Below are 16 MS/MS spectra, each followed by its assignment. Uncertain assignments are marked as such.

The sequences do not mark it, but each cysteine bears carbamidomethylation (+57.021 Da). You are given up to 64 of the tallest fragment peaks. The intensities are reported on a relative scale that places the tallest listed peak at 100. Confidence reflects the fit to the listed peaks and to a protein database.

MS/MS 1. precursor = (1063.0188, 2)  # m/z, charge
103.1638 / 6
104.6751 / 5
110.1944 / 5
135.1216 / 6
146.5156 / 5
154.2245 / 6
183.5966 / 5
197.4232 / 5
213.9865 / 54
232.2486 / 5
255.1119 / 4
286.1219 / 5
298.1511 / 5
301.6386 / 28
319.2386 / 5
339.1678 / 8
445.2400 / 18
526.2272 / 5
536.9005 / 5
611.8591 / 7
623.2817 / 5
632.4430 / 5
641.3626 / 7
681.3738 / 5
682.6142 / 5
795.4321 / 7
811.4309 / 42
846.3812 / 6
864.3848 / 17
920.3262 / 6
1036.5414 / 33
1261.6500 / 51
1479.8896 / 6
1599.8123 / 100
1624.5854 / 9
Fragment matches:
- AGPP[Oxidation] internal, 339.1678
- y5, 445.2400
- b7, 526.2272
- b8, 623.2817
- y7, 641.3626
- y9, 811.4309
- b11-H2O, 846.3812
- b11, 864.3848
- y12, 1036.5414
- y15, 1261.6500
- y19, 1599.8123
Likeliest peptide: GEGGPAGPP[Oxidation]GAPGAPGAP[Oxidation]GPVGPSGK (prob. 35%); else anything else (prob. 65%)
Precursor neutral mass: 2124.023 Da

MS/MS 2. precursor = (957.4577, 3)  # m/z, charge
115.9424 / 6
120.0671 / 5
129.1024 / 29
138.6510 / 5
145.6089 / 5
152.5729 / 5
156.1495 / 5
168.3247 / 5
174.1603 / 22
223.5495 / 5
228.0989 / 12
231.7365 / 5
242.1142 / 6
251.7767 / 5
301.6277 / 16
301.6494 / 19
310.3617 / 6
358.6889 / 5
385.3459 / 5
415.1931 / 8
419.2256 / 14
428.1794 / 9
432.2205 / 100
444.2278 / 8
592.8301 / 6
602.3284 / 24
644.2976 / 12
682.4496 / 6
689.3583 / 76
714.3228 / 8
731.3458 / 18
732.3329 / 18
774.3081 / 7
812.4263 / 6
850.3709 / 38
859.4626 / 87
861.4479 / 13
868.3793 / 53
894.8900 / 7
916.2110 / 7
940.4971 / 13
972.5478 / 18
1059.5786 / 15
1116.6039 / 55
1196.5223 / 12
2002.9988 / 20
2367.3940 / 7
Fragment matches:
- b3, 242.1142
- y4-NH3, 415.1931
- b5, 428.1794
- y4, 432.2205
- y6, 602.3284
- y7, 689.3583
- b11-H2O, 850.3709
- y9, 859.4626
- b11, 868.3793
- y10, 972.5478
- y11, 1059.5786
- y12, 1116.6039
- b15, 1196.5223
- y22, 2002.9988
Likeliest peptide: GPSGESGPAGAP[Oxidation]GASGPSGM[Oxidation]LGSLGISGLP[Oxidation]GSR (prob. 30%); else GPSGESGPAGAP[Oxidation]GASGP[Oxidation]SGMLGSLGISGLP[Oxidation]GSR (prob. 10%); else anything else (prob. 60%)
These differ only in where the modification sits.
Precursor neutral mass: 2869.351 Da

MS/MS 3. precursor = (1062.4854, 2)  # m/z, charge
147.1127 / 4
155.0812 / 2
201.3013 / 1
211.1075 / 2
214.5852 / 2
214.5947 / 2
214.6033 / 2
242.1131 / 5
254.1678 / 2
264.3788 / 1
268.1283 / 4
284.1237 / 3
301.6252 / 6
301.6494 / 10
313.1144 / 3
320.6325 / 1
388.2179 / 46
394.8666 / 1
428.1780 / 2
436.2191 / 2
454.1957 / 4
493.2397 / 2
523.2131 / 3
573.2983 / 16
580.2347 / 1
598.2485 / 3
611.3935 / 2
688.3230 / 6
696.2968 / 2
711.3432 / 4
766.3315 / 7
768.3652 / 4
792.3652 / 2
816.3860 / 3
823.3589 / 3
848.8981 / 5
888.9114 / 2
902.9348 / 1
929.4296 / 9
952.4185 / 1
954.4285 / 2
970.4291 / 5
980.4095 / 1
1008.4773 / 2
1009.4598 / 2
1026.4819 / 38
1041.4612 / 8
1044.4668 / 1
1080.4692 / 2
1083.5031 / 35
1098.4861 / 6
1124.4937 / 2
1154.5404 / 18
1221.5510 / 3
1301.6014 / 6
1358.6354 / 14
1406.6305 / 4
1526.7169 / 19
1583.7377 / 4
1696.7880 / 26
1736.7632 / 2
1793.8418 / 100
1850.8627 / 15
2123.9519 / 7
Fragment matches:
- y1, 147.1127
- GP internal, 155.0812
- PP[Oxidation] internal, 211.1075
- QP[Oxidation] internal, 242.1131
- GPP[Oxidation] internal, 268.1283
- b4-H2O, 313.1144
- y4, 388.2179
- b5, 428.1780
- PP[Oxidation]GPA internal, 436.2191
- PP[Oxidation]GAD internal, 454.1957
- PP[Oxidation]GPAG internal, 493.2397
- b6-H2O, 523.2131
- y6, 573.2983
- b7-H2O, 580.2347
- b7, 598.2485
- y7, 688.3230
- b9, 766.3315
- y18²⁺, 792.3652
- y9, 816.3860
- b10, 823.3589
- y19²⁺, 848.8981
- y20-NH3²⁺, 888.9114
- y10, 929.4296
- b11-H2O, 952.4185
- b11, 970.4291
- y11-H2O, 1008.4773
- y11-NH3, 1009.4598
- y11, 1026.4819
- b12, 1041.4612
- b13-H2O, 1080.4692
- y12, 1083.5031
- b13, 1098.4861
- y13, 1154.5404
- y14, 1301.6014
- y15, 1358.6354
- y17, 1526.7169
- y18, 1583.7377
- y19, 1696.7880
- b20, 1736.7632
- y20, 1793.8418
- y21, 1850.8627
- precursor, 2123.9519
Likeliest peptide: GESGPP[Oxidation]GPAGFAGPP[Oxidation]GADGQP[Oxidation]GAK (prob. 75%); else anything else (prob. 25%)
Precursor neutral mass: 2122.956 Da

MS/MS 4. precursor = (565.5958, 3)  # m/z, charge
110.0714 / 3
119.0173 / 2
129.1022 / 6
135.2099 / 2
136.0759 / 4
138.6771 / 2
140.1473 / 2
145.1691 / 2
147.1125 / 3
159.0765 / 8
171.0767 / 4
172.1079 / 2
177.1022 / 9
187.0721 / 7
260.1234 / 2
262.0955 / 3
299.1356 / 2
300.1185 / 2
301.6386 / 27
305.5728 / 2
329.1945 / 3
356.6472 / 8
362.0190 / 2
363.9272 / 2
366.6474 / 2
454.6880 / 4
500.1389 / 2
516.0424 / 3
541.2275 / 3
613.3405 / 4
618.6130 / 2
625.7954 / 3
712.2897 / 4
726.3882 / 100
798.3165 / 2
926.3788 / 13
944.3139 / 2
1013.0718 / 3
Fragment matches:
- a2, 159.0765
- P[Oxidation]G internal, 171.0767
- b2, 187.0721
- P[Oxidation]GQ internal, 299.1356
- b3, 300.1185
- y3, 329.1945
- b6, 541.2275
- y6, 613.3405
- y7, 726.3882
Likeliest peptide: GEP[Oxidation]GSPGENGAP[Oxidation]GQVGPR (prob. 30%); else GEPGSP[Oxidation]GENGAP[Oxidation]GQVGPR (prob. 10%); else anything else (prob. 60%)
These differ only in where the modification sits.
Precursor neutral mass: 1693.766 Da

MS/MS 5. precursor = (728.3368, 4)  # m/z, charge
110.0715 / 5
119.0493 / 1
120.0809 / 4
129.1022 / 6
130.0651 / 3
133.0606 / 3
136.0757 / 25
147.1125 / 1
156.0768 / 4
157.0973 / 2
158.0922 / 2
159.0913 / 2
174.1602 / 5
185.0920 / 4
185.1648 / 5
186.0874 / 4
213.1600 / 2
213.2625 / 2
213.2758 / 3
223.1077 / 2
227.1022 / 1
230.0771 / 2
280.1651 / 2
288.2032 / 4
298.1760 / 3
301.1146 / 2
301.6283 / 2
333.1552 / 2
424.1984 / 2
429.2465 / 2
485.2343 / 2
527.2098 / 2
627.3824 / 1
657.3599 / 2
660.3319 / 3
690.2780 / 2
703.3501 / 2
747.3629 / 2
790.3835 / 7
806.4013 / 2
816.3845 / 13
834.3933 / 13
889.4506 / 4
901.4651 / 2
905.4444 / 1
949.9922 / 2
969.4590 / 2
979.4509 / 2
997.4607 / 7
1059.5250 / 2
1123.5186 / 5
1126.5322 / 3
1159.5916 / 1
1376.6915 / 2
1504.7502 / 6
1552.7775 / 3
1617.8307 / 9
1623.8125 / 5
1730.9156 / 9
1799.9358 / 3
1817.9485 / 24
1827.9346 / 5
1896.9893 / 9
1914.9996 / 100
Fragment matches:
- Imm-H, 110.0715
- Imm-F, 120.0809
- y1, 156.0768
- a2, 185.1648
- b2, 213.1600
- y4-NH3, 527.2098
- b6, 690.2780
- y16²⁺, 905.4444
- y9, 1126.5322
- y13, 1552.7775
- y14, 1623.8125
Likeliest peptide: IVDCDSPEANDAALEALHFINANHHH (prob. 90%)
Error: +1.0 ppm | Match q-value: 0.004 | Precursor neutral mass: 2909.318 Da | Specificity: one end was not made by the enzyme

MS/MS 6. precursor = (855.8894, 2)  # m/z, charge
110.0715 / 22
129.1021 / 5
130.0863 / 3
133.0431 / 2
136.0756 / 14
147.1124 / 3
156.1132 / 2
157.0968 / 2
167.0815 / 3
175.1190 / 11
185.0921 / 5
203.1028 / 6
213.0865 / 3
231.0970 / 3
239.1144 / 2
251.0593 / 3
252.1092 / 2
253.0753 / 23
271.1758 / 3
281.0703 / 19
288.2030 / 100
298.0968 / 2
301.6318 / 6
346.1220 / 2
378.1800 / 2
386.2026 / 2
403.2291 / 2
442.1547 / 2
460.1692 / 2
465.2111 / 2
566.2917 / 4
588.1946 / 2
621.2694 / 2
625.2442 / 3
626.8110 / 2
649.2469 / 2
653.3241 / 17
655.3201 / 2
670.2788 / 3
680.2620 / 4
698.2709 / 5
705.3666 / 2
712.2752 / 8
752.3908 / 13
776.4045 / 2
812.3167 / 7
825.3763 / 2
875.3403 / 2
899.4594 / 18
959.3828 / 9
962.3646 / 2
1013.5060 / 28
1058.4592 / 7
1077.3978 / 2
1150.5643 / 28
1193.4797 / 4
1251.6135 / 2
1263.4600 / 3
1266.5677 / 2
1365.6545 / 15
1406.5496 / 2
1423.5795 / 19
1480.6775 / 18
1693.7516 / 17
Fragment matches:
- Imm-H, 110.0715
- Imm-Y, 136.0756
- y1, 175.1190
- a2, 203.1028
- b2-H2O, 213.0865
- b2, 231.0970
- TH internal, 239.1144
- HN internal, 252.1092
- y2-NH3, 271.1758
- y2, 288.2030
- b3, 346.1220
- y3-NH3, 386.2026
- y3, 403.2291
- b5-H2O, 442.1547
- b5, 460.1692
- y4, 566.2917
- y5, 653.3241
- a7, 670.2788
- b7-H2O, 680.2620
- b7, 698.2709
- y6, 752.3908
- b8, 812.3167
- y7, 899.4594
- b9, 959.3828
- y8, 1013.5060
- b10, 1058.4592
- y9, 1150.5643
- y10, 1251.6135
- y12, 1365.6545
- b13-NH3, 1406.5496
- b13, 1423.5795
- y13, 1480.6775
Likeliest peptide: TEN[Deamidated]GGTHNFVSYDIR (prob. 99%)
Error: -0.2 ppm | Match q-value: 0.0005 | Precursor neutral mass: 1709.764 Da

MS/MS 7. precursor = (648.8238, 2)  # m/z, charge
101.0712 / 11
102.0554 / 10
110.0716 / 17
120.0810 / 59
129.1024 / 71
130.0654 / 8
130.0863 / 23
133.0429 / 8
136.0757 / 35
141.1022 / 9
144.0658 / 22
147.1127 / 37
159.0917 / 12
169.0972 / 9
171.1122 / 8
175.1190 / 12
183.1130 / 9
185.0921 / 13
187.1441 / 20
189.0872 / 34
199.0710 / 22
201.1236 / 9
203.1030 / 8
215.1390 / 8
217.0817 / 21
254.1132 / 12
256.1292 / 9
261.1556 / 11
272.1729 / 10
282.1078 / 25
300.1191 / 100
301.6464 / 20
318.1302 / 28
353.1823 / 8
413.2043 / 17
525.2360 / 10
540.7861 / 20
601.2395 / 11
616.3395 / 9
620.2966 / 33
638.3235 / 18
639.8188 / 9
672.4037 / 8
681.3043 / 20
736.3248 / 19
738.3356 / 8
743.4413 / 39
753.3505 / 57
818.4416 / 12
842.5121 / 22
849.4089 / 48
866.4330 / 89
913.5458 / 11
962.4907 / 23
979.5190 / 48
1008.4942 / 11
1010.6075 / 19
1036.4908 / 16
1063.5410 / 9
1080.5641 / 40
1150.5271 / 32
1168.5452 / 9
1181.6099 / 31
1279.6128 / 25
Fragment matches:
- Imm-Q, 101.0712
- y1-H2O, 129.1024
- y1-NH3, 130.0863
- y1, 147.1127
- TT-H2O internal, 185.0921
- TL-CO internal, 187.1441
- a2, 189.0872
- b2-H2O, 199.0710
- TT internal, 203.1030
- TL internal, 215.1390
- b2, 217.0817
- y2, 261.1556
- b3-H2O, 300.1191
- b3, 318.1302
- b4-H2O, 413.2043
- y9²⁺, 540.7861
- y5, 616.3395
- precursor-H2O²⁺, 639.8188
- b6, 681.3043
- y6-NH3, 736.3248
- y6, 753.3505
- y7-NH3, 849.4089
- y7, 866.4330
- y8-NH3, 962.4907
- y8, 979.5190
- a9, 1008.4942
- b9, 1036.4908
- y9-NH3, 1063.5410
- y9, 1080.5641
- b10, 1150.5271
- y10, 1181.6099
Likeliest peptide: DTTLLDLQNNK plus a sodium ion in place of a proton (+21.982 Da), site not determined (prob. 90%)
Precursor neutral mass: 1295.633 Da

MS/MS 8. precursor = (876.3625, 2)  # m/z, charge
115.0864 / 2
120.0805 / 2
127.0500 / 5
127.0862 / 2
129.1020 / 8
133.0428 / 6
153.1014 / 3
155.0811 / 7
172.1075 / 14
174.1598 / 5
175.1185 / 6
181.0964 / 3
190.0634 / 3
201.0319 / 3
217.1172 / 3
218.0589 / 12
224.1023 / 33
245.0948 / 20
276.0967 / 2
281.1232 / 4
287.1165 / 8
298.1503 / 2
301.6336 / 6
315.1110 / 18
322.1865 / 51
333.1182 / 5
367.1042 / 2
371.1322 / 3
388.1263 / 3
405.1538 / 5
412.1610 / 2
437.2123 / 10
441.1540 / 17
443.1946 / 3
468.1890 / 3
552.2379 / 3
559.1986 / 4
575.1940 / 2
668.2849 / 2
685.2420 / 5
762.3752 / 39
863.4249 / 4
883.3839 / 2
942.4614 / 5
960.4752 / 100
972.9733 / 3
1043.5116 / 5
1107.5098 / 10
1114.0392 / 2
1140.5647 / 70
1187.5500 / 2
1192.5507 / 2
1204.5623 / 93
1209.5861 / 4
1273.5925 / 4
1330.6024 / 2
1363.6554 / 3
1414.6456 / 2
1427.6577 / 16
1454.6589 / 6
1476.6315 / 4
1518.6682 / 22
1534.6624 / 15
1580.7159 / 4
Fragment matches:
- Imm-F, 120.0805
- Imm-C(cam), 133.0428
- y1, 175.1185
- a2, 190.0634
- b2, 218.0589
- PM[Oxidation] internal, 245.0948
- GCP internal, 315.1110
- y2, 322.1865
- b4, 388.1263
- y3, 437.2123
- PM[Oxidation]PT internal, 443.1946
- y4, 552.2379
- P[Oxidation]GCPM[Oxidation] internal, 575.1940
- y6, 762.3752
- y7, 863.4249
- y8-H2O, 942.4614
- y8, 960.4752
- y9-CH4SO, 1043.5116
- y9, 1107.5098
- y10-CH4SO, 1140.5647
- y10, 1204.5623
- y13, 1534.6624
Likeliest peptide: GCP[Oxidation]GCPM[Oxidation]PTPLDDFR (prob. 65%); else anything else (prob. 35%)
Precursor neutral mass: 1750.710 Da

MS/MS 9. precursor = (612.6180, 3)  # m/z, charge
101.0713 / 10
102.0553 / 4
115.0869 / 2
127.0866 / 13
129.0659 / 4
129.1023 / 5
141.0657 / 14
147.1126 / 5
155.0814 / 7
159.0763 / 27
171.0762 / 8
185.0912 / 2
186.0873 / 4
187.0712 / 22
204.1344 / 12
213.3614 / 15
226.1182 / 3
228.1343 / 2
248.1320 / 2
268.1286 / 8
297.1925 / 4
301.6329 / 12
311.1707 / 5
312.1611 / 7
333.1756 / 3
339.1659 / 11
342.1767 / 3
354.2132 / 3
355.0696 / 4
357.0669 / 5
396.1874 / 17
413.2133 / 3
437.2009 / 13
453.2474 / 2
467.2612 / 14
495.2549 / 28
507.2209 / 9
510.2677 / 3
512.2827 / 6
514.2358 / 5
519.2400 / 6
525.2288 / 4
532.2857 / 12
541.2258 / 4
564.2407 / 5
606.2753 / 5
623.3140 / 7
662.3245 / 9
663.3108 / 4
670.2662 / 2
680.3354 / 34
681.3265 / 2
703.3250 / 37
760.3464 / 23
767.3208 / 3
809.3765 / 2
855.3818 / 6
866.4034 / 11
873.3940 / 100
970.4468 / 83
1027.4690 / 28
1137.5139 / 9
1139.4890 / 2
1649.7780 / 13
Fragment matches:
- Imm-Q, 101.0713
- Imm-E, 102.0553
- GP-CO internal, 127.0866
- AG internal, 129.0659
- y1-H2O, 129.1023
- y1, 147.1126
- GP internal, 155.0814
- a2, 159.0763
- P[Oxidation]G internal, 171.0762
- PS internal, 185.0912
- QG internal, 186.0873
- b2, 187.0712
- y2, 204.1344
- GPA internal, 226.1182
- VQ internal, 228.1343
- P[Oxidation]GP internal, 268.1286
- y3, 333.1756
- P[Oxidation]GPA internal, 339.1659
- GVQG internal, 342.1767
- QGPP[Oxidation] internal, 396.1874
- y9²⁺, 437.2009
- PAGVQ internal, 453.2474
- P[Oxidation]GPAGV internal, 495.2549
- b6-H2O, 507.2209
- PAGVQG internal, 510.2677
- y11²⁺, 514.2358
- y5, 519.2400
- b6, 525.2288
- P[Oxidation]GPSGE internal, 541.2258
- b7-H2O, 564.2407
- y6, 606.2753
- b8-H2O, 663.3108
- b8, 681.3265
- y7, 703.3250
- y8, 760.3464
- b9, 809.3765
- y9-H2O, 855.3818
- b10, 866.4034
- y9, 873.3940
- y10, 970.4468
- y11, 1027.4690
- y12-H2O, 1137.5139
- y18, 1649.7780
Likeliest peptide: GEP[Oxidation]GPAGVQGPP[Oxidation]GPSGEEGK (prob. 70%); else GEPGP[Oxidation]AGVQGPP[Oxidation]GPSGEEGK (prob. 5%); else anything else (prob. 25%)
These differ only in where the modification sits.
Precursor neutral mass: 1834.832 Da

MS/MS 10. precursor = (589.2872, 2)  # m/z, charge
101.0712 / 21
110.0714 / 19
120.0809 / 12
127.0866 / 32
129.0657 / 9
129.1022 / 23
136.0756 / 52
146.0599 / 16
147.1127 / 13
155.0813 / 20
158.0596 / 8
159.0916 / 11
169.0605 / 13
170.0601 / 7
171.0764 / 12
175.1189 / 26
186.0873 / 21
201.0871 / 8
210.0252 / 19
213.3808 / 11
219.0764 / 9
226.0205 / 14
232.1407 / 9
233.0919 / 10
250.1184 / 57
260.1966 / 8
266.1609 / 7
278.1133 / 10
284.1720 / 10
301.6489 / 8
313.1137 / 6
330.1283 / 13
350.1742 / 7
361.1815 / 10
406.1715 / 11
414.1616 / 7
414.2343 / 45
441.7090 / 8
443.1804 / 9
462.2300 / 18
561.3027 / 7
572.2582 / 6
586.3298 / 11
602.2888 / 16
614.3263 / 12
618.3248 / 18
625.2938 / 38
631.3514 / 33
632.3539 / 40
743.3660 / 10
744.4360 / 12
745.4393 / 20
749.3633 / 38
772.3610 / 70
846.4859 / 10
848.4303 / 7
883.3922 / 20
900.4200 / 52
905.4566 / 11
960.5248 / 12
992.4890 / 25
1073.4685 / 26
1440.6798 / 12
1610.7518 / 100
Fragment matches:
- Imm-Q, 101.0712
- Imm-F, 120.0809
- y1-H2O, 129.1022
- y1, 147.1127
- b2-NH3, 169.0605
- b2, 186.0873
- b4-NH3, 313.1137
- y4, 414.2343
- y5, 561.3027
- y6, 618.3248
- y7, 749.3633
- y8, 848.4303
- y9, 905.4566
- y10, 992.4890
Likeliest peptide: GQSGVMGFP[Oxidation]GPK (prob. 70%); else anything else (prob. 30%)
Precursor neutral mass: 1176.560 Da

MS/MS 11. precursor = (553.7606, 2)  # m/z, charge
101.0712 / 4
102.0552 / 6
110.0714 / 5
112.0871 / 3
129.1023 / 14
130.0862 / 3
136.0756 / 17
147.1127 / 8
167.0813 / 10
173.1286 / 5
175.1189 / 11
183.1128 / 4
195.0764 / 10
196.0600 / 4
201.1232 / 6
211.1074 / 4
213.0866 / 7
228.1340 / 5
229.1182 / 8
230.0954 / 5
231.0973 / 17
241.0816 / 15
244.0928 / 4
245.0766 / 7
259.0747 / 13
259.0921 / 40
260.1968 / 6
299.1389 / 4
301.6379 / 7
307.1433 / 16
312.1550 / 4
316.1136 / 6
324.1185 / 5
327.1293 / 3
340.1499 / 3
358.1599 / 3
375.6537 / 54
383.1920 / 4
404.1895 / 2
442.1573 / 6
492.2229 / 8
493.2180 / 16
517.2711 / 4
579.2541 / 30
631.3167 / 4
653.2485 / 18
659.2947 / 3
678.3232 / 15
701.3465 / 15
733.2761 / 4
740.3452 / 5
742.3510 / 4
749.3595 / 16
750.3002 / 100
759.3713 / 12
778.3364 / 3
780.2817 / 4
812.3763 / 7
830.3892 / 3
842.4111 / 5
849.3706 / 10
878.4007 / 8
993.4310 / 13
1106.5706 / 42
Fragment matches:
- Imm-Q, 101.0712
- Imm-E, 102.0552
- y1-H2O, 129.1023
- y1-NH3, 130.0862
- y1, 147.1127
- a2, 201.1232
- b2-H2O, 211.1074
- b2, 229.1182
- y2, 307.1433
- N[Deamidated]EA internal, 316.1136
- b3-H2O, 340.1499
- b3, 358.1599
- y4, 492.2229
- y5, 579.2541
- y6, 678.3232
- y7, 749.3595
- y8, 878.4007
- y9, 993.4310
Likeliest peptide: LN[Deamidated]EAVSGQCK (prob. 99%)
Error: -0.7 ppm | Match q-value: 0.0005 | Precursor neutral mass: 1105.507 Da

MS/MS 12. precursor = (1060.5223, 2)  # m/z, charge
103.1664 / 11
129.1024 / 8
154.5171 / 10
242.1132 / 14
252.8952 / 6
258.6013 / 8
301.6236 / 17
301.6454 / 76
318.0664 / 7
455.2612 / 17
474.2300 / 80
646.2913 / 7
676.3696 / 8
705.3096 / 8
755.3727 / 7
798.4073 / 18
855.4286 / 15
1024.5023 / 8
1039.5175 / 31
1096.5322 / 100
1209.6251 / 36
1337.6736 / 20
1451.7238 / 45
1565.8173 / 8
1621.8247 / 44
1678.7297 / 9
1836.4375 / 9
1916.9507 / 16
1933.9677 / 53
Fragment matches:
- P[Oxidation]GA internal, 242.1132
- y4, 474.2300
- y8, 798.4073
- y9, 855.4286
- b12, 1024.5023
- y11, 1039.5175
- y12, 1096.5322
- y13, 1209.6251
- y15, 1337.6736
- y16, 1451.7238
- y18, 1621.8247
- y22-NH3, 1916.9507
- y22, 1933.9677
Likeliest peptide: GEP[Oxidation]GAAGLNGALGPSGPGGIP[Oxidation]GER (prob. 35%); else anything else (prob. 65%)
Precursor neutral mass: 2119.030 Da

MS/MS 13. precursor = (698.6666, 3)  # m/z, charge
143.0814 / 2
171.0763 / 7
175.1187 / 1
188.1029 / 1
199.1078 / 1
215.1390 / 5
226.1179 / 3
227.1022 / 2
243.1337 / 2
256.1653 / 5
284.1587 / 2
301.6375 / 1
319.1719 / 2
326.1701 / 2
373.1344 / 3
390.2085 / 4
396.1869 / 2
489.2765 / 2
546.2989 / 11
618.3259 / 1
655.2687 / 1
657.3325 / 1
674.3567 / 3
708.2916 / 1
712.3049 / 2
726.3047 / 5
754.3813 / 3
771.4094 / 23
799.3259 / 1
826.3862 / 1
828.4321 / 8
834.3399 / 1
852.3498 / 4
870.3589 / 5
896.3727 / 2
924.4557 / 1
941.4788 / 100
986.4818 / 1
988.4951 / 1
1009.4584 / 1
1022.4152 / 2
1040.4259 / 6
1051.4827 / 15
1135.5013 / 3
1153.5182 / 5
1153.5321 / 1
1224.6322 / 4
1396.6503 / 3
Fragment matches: none
Likeliest peptide: no reliable match
Precursor neutral mass: 2092.978 Da

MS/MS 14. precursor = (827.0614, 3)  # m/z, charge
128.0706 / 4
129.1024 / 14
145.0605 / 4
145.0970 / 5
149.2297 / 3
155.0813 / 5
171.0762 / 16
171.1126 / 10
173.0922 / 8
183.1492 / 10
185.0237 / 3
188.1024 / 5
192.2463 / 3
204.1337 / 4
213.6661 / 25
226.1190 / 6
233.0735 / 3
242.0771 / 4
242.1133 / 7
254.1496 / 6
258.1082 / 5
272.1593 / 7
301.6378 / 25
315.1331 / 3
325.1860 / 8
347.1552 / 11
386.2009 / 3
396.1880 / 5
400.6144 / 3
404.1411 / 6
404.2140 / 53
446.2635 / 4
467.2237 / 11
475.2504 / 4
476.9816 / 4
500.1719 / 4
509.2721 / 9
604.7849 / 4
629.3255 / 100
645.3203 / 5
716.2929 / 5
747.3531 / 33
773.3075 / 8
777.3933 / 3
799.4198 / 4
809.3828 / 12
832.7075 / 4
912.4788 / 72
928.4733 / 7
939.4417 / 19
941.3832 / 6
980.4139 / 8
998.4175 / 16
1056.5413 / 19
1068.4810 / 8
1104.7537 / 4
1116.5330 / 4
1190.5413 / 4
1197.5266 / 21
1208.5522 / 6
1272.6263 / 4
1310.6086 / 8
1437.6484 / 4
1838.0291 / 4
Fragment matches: none
Likeliest peptide: none found
Precursor neutral mass: 2478.162 Da

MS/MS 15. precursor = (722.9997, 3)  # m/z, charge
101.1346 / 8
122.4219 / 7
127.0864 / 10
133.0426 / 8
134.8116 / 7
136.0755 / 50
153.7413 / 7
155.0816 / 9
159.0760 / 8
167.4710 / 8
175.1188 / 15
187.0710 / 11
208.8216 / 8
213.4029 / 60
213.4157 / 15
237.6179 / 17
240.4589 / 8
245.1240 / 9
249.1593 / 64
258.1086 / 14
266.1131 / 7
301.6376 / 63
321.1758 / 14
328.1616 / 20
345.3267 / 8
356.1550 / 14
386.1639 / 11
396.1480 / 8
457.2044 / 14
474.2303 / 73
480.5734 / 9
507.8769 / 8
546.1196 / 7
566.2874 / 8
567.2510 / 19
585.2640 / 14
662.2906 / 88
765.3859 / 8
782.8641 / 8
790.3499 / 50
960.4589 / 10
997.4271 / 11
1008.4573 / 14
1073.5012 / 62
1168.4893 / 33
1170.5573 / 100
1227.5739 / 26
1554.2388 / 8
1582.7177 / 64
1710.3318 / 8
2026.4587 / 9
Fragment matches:
- GP-CO internal, 127.0864
- GP internal, 155.0816
- a2, 159.0760
- y1, 175.1188
- b2, 187.0710
- y4²⁺, 237.6179
- b3, 258.1086
- P[Oxidation]GGQ internal, 356.1550
- b5, 386.1639
- b6, 457.2044
- y4, 474.2303
- b8-H2O, 567.2510
- b8, 585.2640
- y6, 662.2906
- y16-H2O²⁺, 782.8641
- y7, 790.3499
- y9, 960.4589
- b13, 997.4271
- y10, 1073.5012
- y11, 1170.5573
- y12, 1227.5739
- y16, 1582.7177
Likeliest peptide: GEAGAAGAP[Oxidation]GGQGPP[Oxidation]GLQGMP[Oxidation]GER (prob. 70%); else anything else (prob. 30%)
Precursor neutral mass: 2165.977 Da

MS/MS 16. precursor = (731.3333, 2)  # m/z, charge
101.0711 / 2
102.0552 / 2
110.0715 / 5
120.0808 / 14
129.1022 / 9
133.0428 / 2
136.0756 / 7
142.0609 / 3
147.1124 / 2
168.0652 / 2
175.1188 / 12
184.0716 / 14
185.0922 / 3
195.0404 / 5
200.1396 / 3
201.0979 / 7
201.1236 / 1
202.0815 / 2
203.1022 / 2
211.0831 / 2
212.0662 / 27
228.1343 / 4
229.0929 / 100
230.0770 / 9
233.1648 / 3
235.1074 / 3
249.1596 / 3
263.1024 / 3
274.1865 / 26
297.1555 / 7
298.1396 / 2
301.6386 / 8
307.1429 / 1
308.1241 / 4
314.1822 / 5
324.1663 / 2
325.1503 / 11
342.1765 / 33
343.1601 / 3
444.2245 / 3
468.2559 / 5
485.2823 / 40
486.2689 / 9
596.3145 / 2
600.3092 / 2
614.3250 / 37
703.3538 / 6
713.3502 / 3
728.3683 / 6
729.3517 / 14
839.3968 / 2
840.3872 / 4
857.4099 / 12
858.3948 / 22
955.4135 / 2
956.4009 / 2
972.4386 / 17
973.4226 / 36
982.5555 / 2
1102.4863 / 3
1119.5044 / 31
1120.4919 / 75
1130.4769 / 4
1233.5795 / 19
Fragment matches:
- Imm-E, 102.0552
- Imm-F, 120.0808
- y1, 175.1188
- NI-CO internal, 200.1396
- a2, 201.0979
- b2-H2O, 211.0831
- b2-NH3, 212.0662
- NI internal, 228.1343
- b2, 229.0929
- FD-CO internal, 235.1074
- FD internal, 263.1024
- y2, 274.1865
- a3, 314.1822
- b3-H2O, 324.1663
- b3-NH3, 325.1503
- b3, 342.1765
- y4-NH3, 468.2559
- y4, 485.2823
- y5-H2O, 596.3145
- y5, 614.3250
- y6, 729.3517
- y7-H2O, 840.3872
- y7, 858.3948
- y8-H2O, 955.4135
- y8-NH3, 956.4009
- y8, 973.4226
- y9-H2O, 1102.4863
- y9, 1120.4919
- y10, 1233.5795
Likeliest peptide: NNIFDEN[Deamidated]EPNVR (prob. 98%)
Error: -0.8 ppm | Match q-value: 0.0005 | Precursor neutral mass: 1460.652 Da

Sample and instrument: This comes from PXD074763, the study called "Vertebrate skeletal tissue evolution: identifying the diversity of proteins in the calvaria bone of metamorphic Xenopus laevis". Taxon: Xenopus laevis. Enzymatic digestion was performed using trypsin. What were the spectra measured on? Q Exactive HF-X. Multiply charged fragments may be listed at their singly charged m/z, since the data were charge-deconvoluted.